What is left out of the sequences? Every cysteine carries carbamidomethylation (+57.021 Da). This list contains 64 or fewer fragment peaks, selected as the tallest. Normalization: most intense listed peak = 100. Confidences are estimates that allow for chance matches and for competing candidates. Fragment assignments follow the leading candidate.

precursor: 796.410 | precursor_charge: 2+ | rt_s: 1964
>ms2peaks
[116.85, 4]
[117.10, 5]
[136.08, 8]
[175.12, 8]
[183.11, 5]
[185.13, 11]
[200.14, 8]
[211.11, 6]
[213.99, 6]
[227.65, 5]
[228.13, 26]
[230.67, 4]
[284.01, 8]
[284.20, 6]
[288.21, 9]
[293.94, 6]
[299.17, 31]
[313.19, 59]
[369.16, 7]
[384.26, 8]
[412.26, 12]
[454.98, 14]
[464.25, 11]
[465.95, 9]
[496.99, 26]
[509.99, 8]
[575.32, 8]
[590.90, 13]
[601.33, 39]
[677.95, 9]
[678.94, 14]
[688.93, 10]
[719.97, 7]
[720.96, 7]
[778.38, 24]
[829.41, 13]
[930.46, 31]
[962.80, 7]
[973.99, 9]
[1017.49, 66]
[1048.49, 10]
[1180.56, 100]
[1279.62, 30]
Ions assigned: y1 175.12, y2 288.21, y5 601.33, y7 829.41, y8 930.46, y9 1017.49, y10 1180.56, y11 1279.62, b2 185.13, b3 313.19, b4 412.26, b5 575.32, a4 384.26, int. QV-CO 200.14, int. QV 228.13, int. AQV 299.17, imm. Y 136.08
Possible sequences:
* LAQVYSTNNPSELR [very strong]
Calculated monoisotopic mass: 1590.8002 Da; Matched intensity: 66%; Backbone bonds with an ion: 9 of 13; Source protein: COP9 signalosome complex subunit 3 (COPS3, Q9UNS2); Protein positions: 263-276; Observed mass: 1590.805 Da; Residues the ladder does not order: L1-A2, P10-E12

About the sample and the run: Sample from Homo sapiens. Peptide fragmentation: HCD.